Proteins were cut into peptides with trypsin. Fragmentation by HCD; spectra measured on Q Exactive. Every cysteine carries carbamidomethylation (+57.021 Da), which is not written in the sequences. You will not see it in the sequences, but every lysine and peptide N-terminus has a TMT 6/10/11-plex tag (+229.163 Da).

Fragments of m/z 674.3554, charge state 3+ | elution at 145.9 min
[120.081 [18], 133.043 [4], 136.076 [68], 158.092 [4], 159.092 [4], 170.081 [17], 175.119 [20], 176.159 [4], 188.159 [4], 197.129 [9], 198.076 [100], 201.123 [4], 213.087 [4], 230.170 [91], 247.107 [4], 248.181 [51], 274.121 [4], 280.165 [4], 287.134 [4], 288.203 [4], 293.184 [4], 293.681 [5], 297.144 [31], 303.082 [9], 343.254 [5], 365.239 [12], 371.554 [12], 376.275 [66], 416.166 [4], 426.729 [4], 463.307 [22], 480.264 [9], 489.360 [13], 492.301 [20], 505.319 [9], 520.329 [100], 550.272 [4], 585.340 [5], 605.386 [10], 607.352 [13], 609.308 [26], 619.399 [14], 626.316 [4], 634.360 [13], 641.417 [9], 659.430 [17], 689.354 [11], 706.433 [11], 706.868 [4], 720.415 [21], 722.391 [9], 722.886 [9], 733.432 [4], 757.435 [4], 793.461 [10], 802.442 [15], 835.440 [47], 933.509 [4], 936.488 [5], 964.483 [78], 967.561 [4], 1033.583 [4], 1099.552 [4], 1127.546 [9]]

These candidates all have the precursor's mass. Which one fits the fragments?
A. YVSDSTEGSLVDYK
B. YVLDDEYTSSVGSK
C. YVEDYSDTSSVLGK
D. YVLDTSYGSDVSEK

B, peptide YVLDDEYTSSVGSK. Number of matched b and y ions: 2 for A, 12 for B, 2 for C and 5 for D.

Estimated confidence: 0.99
Assigned peaks: 136.076 is imm Y, 230.170 is intact tag, 365.239 is a1, 376.275 is y1, 463.307 is y2, 492.301 is b2, 520.329 is y3, 605.386 is b3, 619.399 is y4, 706.433 is y5, 720.415 is b4, 793.461 is y6, 835.440 is b5, 936.488 is a6, 964.483 is b6, 1099.552 is a7, 1127.546 is b7